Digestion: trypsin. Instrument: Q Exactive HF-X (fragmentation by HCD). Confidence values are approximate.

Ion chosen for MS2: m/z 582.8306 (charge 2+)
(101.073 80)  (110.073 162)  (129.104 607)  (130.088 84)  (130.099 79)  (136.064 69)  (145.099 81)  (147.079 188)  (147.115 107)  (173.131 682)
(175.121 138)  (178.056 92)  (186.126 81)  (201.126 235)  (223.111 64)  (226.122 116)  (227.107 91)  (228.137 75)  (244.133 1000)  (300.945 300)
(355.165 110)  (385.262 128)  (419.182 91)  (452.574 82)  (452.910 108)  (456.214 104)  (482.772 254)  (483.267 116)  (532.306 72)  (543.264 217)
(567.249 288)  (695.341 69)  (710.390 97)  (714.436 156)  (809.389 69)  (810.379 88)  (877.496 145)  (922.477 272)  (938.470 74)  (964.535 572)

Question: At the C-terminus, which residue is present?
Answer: R, that is, arginine.

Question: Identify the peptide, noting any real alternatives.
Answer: {"TVSYSNKPIR": "99%"}

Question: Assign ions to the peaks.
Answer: a2 at 173.131 | y8 at 964.535 | y8 2+ at 482.772 | b2 at 201.126 | y6 at 714.436 | y7 at 877.496 | y1 at 175.121 | y3 at 385.262 | y9 2+ at 532.306

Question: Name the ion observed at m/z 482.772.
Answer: Identity of m/z 482.772: y8 2+ - the last 8 residues (SYSNKPIR), charge 2+.

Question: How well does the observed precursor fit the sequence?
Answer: With a calculated m/z of 582.8222, the error comes to +14.4 ppm.